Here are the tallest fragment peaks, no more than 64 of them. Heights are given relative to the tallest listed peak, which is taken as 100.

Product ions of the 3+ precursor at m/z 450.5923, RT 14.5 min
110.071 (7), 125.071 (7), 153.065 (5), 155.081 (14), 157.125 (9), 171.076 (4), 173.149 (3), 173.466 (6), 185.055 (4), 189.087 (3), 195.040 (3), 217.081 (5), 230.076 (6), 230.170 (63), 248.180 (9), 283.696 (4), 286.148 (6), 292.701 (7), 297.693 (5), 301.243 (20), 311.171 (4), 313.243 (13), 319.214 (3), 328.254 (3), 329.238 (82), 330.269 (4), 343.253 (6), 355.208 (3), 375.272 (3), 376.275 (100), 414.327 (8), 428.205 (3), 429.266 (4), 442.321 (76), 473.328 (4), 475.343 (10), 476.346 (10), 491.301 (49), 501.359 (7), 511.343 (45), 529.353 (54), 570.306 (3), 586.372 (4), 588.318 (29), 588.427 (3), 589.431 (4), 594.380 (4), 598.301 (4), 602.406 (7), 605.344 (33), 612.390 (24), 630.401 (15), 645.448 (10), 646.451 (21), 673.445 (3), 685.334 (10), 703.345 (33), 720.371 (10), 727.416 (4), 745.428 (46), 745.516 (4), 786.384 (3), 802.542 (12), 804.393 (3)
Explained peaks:
376.275	y1
491.301	y2
605.344	y3
720.371	y4
329.238	b1
442.321	b2
529.353	b3
630.401	b4
745.428	b5
588.318	y3-17
703.345	y4-17
804.393	y5-17
511.343	b3-18
612.390	b4-18
727.416	b5-18
301.243	a1
414.327	a2
501.359	a3
602.406	a4
171.076	internal ST-18
189.087	internal ST
217.081	internal TD
230.076	internal DN
230.170	cleaved tag
Top candidate: [TMT6plex]-VLSTDNDK[TMT6plex], very high, 99%
Molecular formula: C52[13C]8H102N12[15N]2O20 | Calculated mass: 1348.7604 Da | Precursor error: -3.9 ppm | Explained intensity: 75% | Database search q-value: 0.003 | Source protein: Eukaryotic translation initiation factor 3 subunit E (INT6, G0S383) | Residues: 176-183 | Observed mass: 1348.755 Da | Order not fixed by the main ion series: none

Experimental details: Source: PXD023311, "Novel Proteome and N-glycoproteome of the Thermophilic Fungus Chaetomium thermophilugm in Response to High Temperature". Organism of origin: Thermochaetoides thermophila. Conditions of this sample: strain: CGMCC 3.17990; material: mycelium; medium: CCM medium; time: 3 days growth; temperature: 30, 50 and 55 °C mixed in one TMT set; fraction: 11. The enzyme used for digestion was trypsin. Instrument: Q Exactive Plus (fragmentation by HCD).